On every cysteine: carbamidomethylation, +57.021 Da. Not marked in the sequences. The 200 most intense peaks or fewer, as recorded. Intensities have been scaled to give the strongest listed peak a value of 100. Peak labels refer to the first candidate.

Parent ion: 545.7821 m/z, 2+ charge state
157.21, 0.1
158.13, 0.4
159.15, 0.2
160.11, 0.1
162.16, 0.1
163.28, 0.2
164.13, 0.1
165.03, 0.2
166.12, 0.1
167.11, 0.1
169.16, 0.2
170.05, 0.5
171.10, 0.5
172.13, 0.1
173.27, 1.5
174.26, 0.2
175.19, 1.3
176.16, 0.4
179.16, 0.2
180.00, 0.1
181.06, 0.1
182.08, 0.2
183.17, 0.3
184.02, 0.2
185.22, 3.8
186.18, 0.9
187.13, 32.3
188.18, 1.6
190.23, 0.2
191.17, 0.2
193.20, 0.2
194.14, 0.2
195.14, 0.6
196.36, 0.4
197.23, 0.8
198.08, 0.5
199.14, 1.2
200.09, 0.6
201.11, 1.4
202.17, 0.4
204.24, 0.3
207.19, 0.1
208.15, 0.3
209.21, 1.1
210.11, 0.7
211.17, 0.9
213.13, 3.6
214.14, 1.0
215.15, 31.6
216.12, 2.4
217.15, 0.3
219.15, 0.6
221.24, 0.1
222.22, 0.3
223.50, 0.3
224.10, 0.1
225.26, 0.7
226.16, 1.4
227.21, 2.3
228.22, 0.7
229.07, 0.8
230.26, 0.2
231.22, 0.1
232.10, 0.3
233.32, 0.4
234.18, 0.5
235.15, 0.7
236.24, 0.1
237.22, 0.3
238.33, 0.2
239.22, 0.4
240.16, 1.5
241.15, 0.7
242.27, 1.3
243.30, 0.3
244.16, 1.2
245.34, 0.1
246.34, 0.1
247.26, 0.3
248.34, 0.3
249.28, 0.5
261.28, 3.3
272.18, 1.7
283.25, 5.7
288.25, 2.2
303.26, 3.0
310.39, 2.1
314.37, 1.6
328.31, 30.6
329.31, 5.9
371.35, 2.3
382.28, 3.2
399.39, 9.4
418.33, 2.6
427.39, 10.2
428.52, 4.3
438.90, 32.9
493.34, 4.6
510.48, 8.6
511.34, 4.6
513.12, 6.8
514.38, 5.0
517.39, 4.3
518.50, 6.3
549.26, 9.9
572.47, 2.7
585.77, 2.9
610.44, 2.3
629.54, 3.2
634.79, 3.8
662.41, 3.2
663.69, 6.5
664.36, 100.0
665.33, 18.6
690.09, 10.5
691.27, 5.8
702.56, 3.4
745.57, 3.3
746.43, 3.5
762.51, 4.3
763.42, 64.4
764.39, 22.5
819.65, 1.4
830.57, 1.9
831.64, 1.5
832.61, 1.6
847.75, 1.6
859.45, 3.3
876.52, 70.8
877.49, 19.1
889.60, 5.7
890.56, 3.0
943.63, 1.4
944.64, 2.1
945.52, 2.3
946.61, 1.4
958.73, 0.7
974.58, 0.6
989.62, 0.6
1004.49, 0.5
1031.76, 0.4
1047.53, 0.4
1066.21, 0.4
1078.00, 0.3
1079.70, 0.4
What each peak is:
* 187.13 = a2
* 215.15 = b2
* 261.28 = y2
* 310.39 = b3-H2O
* 328.31 = b3
* 371.35 = y3-H2O
* 382.28 = y6^2
* 399.39 = a4
* 427.39 = b4
* 438.90 = y7^2
* 514.38 = a5
* 549.26 = y4
* 664.36 = y5
* 665.33 = y5 iso1
* 702.56 = b6
* 746.43 = y6-NH3
* 763.42 = y6
* 764.39 = y6 iso1
* 859.45 = y7-NH3
* 876.52 = y7
* 877.49 = y7 iso1
* 944.64 = b8
What it could be:
- TLLVN(deam)CQNK, 98%
Modifications: deamidation on N5
Elemental formula: C45H79N13O16S
Calculated mass: 1089.5488 Da
Protein's organism: Homo sapiens
Precursor neutral mass: 1089.550 Da
Order not fixed by the main ion series: T1-L2

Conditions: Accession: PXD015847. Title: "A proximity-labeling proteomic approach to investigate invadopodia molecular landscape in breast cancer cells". Species of origin: Homo sapiens. Sample details: strain: MDA-MB-231; material: cells; extract: avidin pulldown of biotinylated proteins. The protease here was trypsin. The experiment used LTQ Orbitrap Velos as its mass spectrometer. Fragment masses are of low resolution, good to about 0.5 m/z.